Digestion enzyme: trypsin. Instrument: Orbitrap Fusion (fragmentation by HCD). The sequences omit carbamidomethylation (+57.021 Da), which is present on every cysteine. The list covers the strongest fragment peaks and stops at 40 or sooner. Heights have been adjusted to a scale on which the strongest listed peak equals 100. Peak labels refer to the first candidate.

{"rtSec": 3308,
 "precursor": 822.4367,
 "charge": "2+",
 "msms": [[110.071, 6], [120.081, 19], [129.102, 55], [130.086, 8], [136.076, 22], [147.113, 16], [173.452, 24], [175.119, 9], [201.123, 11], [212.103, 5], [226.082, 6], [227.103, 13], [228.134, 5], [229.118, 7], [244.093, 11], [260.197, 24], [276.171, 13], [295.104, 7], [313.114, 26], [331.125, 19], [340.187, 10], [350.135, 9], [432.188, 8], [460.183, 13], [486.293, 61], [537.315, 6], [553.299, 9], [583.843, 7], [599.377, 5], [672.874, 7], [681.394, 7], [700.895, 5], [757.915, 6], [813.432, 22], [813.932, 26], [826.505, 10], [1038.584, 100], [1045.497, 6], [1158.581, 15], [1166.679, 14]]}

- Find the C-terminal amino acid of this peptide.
  The residue is lysine (K).

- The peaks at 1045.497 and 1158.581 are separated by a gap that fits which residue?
  The spacing of 113.084 matches leucine or isoleucine (L/I), whose residue mass is 113.084.

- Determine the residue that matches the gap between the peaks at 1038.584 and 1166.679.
  gap=128.095; residue=lysine (K); residue mass=128.095

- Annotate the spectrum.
  Imm-F	120.081
y1-H2O	129.102
y1-NH3	130.086
y1	147.113
internal DI-CO	201.123
b2-H2O	226.082
internal PE	227.103
internal IN	228.134
internal DI	229.118
b2	244.093
y2	260.197
internal FK	276.171
b3-H2O	313.114
b3	331.125
internal LPE	340.187
b4-H2O	460.183
y4	486.293
internal PDINL	553.299
y10^2	583.843
y5	599.377
y12^2	700.895
y13^2	757.915
p-H2O^2	813.432
p-H2O^2 iso1	813.932
y7	826.505
y9	1038.584
b9	1045.497
b10	1158.581
y10	1166.679

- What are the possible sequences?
  ENSFKPDINLPELK
Match confidence: secure

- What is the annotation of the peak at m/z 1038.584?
  At m/z 1038.584 the ion is y9, which denotes the last 9 residues (PDINLPELK), charge 1+.

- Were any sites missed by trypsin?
  There are none.